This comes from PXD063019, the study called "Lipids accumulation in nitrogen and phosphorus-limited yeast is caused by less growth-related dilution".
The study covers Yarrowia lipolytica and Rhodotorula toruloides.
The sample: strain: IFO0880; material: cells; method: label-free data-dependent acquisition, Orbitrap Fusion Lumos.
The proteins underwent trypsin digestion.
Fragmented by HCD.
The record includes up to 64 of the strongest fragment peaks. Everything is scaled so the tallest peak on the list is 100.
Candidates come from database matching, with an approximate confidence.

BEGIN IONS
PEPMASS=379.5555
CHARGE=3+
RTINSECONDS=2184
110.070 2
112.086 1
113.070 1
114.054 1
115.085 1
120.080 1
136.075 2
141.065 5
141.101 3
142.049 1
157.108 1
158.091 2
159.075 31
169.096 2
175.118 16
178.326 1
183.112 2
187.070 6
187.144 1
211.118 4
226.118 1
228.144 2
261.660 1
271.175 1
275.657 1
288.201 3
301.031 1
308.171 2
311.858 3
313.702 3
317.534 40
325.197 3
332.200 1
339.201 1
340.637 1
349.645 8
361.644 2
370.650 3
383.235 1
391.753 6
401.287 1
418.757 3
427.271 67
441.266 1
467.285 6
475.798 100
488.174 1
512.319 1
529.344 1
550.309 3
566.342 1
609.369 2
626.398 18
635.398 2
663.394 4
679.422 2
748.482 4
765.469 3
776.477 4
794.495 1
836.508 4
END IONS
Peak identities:
- 475.798: y8 2+
- 427.271: y7 2+
- 317.534: y8 3+
- 159.075: a2
- 626.398: y5
- 175.118: y1
- 391.753: y6 2+
- 187.070: b2
- 467.285: y8-NH3 2+
- 663.394: int PARPQL
- 836.508: y7-NH3
- 141.101: int AP-CO
- 325.197: int PAR
- 313.702: y5 2+
- 765.469: y6-NH3
- 550.309: int PARPQ
- 288.201: y2
- 418.757: y7-NH3 2+
- 158.091: y1-NH3
- 169.096: int AP
- 228.144: int AR
- 609.369: y5-NH3
- 401.287: y3
- 226.118: int PQ
- 112.086: imm(R-NH3)
- 529.344: y4
- 383.235: y6-NH3 2+
- 339.201: int PQL
- 271.175: y2-NH3
- 512.319: y4-NH3
- 157.108: y1-H2O
Peptide: DAPARPQLLR [0.99]
Chemical formula: C49H85N17O14; Calculated monoisotopic mass: 1135.6462 Da; Mass error: -1.3 ppm; Share of listed intensity explained: 84%; Cleavages seen: 8 of 9; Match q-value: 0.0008; Observed mass: 1135.645 Da; Order not fixed by the main ion series: D1-A2